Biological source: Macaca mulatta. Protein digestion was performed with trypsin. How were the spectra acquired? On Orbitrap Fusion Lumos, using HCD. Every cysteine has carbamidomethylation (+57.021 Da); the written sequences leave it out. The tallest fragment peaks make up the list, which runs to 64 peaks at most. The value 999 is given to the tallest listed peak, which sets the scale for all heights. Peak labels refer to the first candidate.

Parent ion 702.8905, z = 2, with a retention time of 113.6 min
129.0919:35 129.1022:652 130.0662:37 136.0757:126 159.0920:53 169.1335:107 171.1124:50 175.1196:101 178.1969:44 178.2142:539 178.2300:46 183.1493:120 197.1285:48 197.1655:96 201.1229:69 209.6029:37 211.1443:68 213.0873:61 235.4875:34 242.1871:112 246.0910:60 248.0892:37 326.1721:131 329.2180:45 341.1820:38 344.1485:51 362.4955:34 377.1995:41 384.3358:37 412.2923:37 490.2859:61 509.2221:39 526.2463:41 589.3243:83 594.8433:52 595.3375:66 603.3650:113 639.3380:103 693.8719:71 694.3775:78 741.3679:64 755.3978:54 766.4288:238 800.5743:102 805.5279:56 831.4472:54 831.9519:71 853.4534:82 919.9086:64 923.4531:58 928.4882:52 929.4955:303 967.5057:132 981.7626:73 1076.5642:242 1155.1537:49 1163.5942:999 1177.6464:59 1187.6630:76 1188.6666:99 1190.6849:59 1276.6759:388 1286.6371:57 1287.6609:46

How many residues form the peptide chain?
It has 11 residues.

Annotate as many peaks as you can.
1163.5942 y9 | 1276.6759 y10 | 929.4955 y7 | 1076.5642 y8 | 766.4288 y6 | 136.0757 imm. Y | 603.3650 y5 | 242.1871 b2 | 175.1196 y1 | 694.3775 p-NH3²⁺ | 201.1229 internal LS | 490.2859 y4 | 329.2180 b3 | 377.1995 y3

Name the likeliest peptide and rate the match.
KLSFYYLIMAR
Estimated confidence: firm
Likely interfering peptide: EVPLNTIIFM[Oxidation]GR, charge 2, m/z 703.38; its peaks: 326.1721 b3 | 526.2463 y4 | 967.5057 y8 | 1177.6464 y10